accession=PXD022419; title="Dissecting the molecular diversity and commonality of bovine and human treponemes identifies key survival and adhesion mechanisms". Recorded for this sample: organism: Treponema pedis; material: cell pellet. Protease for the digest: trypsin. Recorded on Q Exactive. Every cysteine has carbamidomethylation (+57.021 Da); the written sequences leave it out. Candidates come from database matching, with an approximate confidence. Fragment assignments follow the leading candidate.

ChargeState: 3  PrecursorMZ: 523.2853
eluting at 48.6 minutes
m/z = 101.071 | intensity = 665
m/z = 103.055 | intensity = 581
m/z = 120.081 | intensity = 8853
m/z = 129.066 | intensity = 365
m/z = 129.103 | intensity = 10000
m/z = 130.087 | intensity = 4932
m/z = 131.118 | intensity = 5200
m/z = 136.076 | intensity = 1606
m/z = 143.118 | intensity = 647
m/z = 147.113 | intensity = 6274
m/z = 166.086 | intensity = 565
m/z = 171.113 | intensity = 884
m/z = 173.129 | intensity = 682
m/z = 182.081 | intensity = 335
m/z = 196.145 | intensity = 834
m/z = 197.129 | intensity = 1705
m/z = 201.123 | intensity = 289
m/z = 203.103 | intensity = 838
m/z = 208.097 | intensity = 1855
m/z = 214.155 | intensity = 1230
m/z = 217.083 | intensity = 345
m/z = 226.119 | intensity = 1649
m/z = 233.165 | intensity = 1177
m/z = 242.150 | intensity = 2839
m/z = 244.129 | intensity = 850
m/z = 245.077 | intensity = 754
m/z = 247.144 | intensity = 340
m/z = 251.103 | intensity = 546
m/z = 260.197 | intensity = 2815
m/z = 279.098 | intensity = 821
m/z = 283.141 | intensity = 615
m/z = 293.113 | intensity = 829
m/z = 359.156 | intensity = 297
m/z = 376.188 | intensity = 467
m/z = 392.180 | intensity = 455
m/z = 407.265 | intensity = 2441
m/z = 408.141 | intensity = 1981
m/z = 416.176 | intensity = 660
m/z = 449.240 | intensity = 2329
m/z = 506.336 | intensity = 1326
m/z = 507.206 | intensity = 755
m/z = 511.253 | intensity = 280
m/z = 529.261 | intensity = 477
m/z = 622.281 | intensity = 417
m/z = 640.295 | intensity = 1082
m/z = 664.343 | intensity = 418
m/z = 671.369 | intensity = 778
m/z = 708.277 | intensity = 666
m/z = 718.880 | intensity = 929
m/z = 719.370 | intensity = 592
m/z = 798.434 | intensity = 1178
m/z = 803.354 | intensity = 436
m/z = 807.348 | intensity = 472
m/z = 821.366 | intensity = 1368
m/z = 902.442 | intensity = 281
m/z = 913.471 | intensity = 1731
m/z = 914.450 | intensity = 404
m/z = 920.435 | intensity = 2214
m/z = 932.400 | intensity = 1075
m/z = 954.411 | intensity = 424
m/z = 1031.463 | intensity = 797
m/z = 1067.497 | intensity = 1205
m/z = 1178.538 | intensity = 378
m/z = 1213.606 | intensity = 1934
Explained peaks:
| m/z | ion |
|---|---|
| 101.071 | imm. Q |
| 120.081 | imm. F |
| 129.103 | y(1)-H2O |
| 130.087 | y(1)-NH3 |
| 136.076 | imm. Y |
| 143.118 | int. LG-CO |
| 147.113 | y(1) |
| 171.113 | int. LG |
| 214.155 | a(2) |
| 242.150 | b(2) |
| 244.129 | int. DK |
| 247.144 | int. VF |
| 251.103 | int. DY-CO |
| 260.197 | y(2) |
| 279.098 | int. DY |
| 293.113 | int. YE |
| 359.156 | int. DKD |
| 376.188 | int. EVF |
| 392.180 | int. YEV |
| 407.265 | y(3) |
| 408.141 | int. DYE |
| 416.176 | int. GDKD |
| 506.336 | y(4) |
| 507.206 | int. DYEV |
| 718.880 | y(12)-H2O++ |
| 719.370 | y(12)-NH3++ |
| 798.434 | y(6) |
| 913.471 | y(7) |
| 1213.606 | y(10) |
Suggested sequence: IQLGDKDYEVFIK, probability 0.99
Calculated monoisotopic mass: 1566.8294 Da
Precursor mass error: +3.0 ppm
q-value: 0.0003
Stretches of unproven order: I1-Q2, G4-K6, Y8-E9